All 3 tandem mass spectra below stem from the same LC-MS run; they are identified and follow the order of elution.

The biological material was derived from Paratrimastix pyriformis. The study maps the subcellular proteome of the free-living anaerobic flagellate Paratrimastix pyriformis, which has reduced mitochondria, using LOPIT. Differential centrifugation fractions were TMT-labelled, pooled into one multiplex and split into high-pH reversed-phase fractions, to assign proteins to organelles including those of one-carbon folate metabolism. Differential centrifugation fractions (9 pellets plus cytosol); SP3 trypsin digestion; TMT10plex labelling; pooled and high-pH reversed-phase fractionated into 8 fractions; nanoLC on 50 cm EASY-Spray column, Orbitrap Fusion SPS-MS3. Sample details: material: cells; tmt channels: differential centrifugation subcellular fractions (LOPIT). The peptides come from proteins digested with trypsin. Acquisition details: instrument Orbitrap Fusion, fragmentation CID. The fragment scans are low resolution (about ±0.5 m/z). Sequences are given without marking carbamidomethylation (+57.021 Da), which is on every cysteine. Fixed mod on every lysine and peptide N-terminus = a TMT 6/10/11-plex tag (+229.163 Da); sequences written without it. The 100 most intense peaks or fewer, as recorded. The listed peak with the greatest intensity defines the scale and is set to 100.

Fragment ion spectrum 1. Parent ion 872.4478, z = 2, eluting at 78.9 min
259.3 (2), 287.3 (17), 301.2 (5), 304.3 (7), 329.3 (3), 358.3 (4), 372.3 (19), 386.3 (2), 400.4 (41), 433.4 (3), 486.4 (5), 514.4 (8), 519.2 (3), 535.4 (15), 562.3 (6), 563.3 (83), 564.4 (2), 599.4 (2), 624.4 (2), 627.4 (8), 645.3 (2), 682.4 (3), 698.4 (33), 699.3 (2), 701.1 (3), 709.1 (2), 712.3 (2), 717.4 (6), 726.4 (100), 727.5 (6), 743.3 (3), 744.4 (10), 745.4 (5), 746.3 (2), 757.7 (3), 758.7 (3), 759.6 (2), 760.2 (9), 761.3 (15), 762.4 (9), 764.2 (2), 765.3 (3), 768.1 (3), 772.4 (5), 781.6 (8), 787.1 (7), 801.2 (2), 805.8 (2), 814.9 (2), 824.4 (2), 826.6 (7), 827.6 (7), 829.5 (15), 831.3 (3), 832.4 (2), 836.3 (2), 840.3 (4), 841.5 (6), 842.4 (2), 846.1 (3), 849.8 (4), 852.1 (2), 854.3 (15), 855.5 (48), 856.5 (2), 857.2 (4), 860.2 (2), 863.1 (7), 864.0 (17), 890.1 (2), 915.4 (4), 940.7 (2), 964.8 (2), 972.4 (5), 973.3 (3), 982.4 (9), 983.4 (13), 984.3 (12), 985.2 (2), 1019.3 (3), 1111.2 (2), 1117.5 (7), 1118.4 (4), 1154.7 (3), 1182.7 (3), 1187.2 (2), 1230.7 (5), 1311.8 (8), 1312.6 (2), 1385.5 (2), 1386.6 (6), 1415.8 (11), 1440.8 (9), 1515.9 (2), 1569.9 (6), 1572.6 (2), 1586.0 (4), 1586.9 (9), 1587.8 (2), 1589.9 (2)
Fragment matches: 287.3: y(2)-NH3+ | 304.3: y(2)+ | 329.3: b(1)+ | 358.3: a(2)+ | 433.4: y(3)+ | 486.4: a(3)+ | 514.4: b(3)+ | 562.3: y(4)+ | 599.4: a(4)+ | 627.4: b(4)+ | 772.4: y(6)+ | 829.5: y(7)+ | 1117.5: y(9)+ | 1118.4: y(9)+ isotope | 1182.7: b(9)+ | 1230.7: y(10)+ | 1311.8: b(10)+ | 1415.8: y(12)+ | 1440.8: b(11)+ | 1569.9: b(12)+
Possible sequences:
#1 VGQLCQGPIEEER: 0.99

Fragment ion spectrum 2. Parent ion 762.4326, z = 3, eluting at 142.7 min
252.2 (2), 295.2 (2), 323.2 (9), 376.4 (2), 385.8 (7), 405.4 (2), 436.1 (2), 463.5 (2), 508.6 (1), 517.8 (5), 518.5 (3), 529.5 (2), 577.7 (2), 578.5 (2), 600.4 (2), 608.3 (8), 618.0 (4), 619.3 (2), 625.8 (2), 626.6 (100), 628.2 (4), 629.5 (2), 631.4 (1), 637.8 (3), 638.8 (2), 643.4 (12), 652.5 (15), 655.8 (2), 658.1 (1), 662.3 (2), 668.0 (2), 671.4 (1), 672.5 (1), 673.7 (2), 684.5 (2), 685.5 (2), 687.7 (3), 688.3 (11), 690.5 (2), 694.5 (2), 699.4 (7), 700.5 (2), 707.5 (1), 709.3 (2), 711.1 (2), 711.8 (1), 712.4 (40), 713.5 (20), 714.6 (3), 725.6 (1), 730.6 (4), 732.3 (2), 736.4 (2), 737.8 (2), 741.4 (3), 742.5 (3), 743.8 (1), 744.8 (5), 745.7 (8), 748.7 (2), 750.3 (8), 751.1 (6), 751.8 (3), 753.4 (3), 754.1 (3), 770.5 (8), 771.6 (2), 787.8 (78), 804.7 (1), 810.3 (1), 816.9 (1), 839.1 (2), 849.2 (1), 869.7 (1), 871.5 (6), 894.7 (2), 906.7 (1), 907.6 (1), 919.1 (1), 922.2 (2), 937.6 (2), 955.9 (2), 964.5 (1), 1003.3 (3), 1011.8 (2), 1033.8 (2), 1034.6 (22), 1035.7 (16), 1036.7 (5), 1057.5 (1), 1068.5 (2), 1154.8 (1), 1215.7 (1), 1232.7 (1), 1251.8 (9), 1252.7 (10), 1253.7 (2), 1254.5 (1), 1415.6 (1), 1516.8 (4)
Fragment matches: 517.8: b(9)++ | 529.5: y(8)++ | 577.7: y(9)++ | 626.6: y(10)++ | 643.4: y(5)-H2O+ | 690.5: y(12)++ | 712.4: b(5)+ | 713.5: b(5)+ isotope | 787.8: y(14)++ | 1034.6: b(9)+ | 1035.7: b(9)+ isotope | 1251.8: y(10)+
Possible sequences:
#1 QALGIPPGAPPPWLINMQR: 0.90

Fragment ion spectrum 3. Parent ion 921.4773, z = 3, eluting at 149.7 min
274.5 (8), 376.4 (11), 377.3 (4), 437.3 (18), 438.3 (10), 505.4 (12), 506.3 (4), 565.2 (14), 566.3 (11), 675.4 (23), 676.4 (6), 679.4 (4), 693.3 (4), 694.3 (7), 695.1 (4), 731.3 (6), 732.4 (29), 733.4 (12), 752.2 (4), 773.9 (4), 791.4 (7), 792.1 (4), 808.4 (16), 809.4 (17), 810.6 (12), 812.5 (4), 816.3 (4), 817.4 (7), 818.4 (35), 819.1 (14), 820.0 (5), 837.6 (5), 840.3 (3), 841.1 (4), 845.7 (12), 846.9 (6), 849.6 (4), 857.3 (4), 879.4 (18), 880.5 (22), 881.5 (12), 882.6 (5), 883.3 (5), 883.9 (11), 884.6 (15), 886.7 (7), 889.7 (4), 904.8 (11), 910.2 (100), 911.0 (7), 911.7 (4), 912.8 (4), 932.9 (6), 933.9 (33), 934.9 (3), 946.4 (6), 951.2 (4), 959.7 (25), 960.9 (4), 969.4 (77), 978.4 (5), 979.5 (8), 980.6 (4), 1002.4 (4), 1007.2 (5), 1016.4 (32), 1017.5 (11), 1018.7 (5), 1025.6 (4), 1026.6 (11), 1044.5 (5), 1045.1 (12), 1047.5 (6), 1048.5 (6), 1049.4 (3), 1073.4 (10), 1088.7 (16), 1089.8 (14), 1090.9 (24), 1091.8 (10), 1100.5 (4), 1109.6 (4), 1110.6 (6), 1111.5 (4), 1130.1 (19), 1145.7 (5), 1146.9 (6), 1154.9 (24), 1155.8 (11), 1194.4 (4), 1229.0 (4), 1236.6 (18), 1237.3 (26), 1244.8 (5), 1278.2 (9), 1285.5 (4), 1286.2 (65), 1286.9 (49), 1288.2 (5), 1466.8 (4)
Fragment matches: 376.4: y(1)+ | 505.4: y(2)+ | 506.3: y(2)+ isotope | 675.4: y(4)+ | 676.4: y(4)+ isotope | 732.4: y(5)+ | 733.4: y(5)+ isotope | 809.4: y(14)++ | 817.4: b(5)+ | 845.7: y(6)+ | 910.2: b(16)++ | 946.4: b(6)+ | 959.7: b(17)++ | 1016.4: b(18)++ | 1044.5: b(19)++ | 1073.4: b(20)++ | 1088.7: b(8)+
Possible sequences:
#1 LMETIEAAGGGDEAEDVIGGLEK: 0.90